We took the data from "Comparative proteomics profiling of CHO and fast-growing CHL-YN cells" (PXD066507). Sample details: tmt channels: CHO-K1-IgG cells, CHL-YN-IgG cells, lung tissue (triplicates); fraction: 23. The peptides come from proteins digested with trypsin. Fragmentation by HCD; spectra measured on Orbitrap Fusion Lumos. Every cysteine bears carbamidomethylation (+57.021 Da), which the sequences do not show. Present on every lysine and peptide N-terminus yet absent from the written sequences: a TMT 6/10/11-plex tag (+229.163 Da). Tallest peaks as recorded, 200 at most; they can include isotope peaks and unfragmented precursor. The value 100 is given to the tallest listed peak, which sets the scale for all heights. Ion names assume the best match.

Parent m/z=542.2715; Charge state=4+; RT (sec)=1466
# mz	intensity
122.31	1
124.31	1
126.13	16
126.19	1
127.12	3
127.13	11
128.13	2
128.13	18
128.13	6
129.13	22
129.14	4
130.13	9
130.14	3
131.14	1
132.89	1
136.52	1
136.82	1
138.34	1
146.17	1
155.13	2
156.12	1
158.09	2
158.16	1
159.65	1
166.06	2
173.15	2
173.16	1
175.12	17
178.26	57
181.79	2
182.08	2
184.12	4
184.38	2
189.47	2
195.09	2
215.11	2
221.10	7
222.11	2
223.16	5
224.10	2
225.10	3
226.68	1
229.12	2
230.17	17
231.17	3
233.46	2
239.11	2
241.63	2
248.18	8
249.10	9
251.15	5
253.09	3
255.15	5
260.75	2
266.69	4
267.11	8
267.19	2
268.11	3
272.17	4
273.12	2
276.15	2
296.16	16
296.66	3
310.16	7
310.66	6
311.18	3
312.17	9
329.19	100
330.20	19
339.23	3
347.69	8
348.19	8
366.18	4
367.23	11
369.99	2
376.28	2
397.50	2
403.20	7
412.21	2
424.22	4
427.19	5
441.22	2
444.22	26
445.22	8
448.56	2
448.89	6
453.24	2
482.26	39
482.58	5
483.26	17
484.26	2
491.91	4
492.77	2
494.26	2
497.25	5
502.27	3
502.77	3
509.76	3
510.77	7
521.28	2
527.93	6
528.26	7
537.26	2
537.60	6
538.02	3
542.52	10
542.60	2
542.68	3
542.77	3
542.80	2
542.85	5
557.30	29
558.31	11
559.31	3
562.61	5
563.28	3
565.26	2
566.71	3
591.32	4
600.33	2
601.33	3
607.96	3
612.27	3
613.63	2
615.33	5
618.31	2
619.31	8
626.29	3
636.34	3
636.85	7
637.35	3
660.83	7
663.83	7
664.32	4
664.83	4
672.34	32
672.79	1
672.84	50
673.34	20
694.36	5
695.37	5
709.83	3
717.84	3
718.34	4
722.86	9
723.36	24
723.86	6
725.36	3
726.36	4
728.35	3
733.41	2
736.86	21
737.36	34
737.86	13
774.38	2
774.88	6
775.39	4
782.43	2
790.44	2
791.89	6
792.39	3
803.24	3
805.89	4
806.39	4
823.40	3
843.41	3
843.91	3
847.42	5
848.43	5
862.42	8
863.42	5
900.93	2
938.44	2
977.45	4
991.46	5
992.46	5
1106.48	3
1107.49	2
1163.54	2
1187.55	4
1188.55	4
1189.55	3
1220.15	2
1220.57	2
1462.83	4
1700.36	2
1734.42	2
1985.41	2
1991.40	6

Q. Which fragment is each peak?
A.
y1 +R	175.12
y2 +P	272.17
y3 +G	329.19
y4 +D	444.22
y5 +L	557.30
y6 +H	694.36
y6(2+)	347.69
y7 +E	823.40
y7(2+)	412.21
y8 +D	938.44
y10 +PQ	1163.54
y12(2+) +DR	717.84
y13(2+) +L	774.38
b1 +H	367.23
b1(2+)	184.12
b2 +D	482.26
b2(2+)	241.63
b3 +H	619.31
b3(2+)	310.16
b5 +LD	847.42
b5(2+)	424.22
b6(2+) +R	502.27
b9(2+) +PQD	672.34
b9(3+)	448.56
b10(2+) +E	736.86
b11(3+) +H	537.26
y1-NH3	158.09
y2-NH3	255.15
y3-H2O	311.18
y3-NH3	312.17
y4-NH3	427.19
y7-H2O(2+)	403.20
a1	339.23
a3	591.32
internal-HL-CO	223.16
internal-DH-CO	225.10
internal-LD	229.12
internal-EH-CO	239.11
internal-EH-H2O	249.10
internal-HL	251.15
internal-DH	253.09
internal-EH	267.11
internal-DHL	366.18
internal-DRPQ	497.25
whole tag	230.17
reporter	126.13
reporter	127.12
reporter	127.13
reporter	128.13
reporter	128.13
reporter	128.13
reporter	129.13
reporter	129.14
reporter	130.13
reporter	130.14
reporter	131.14
whole tag isotope	231.17
internal-EH isotope	268.11
y3 isotope	330.20
y4 isotope	445.22
b2 isotope	483.26
b2 2nd isotope	484.26
b6(2+) isotope	502.77
y5 isotope	558.31
y5 2nd isotope	559.31
b9(2+) isotope	672.84
b9(2+) 2nd isotope	673.34
y12(2+) isotope	718.34
b10(2+) isotope	737.36
b10(2+) 2nd isotope	737.86

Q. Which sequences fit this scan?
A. HDHLDRPQDEHLDGPR
How sure: confident
Alternatives: n/a

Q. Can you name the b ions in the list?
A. b1, b2, b3, b5, b6, b9, b10 and b11.

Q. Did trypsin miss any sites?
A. None were missed.

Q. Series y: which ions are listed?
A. y1, y2, y3, y4, y5, y6, y7, y8, y10, y12 and y13.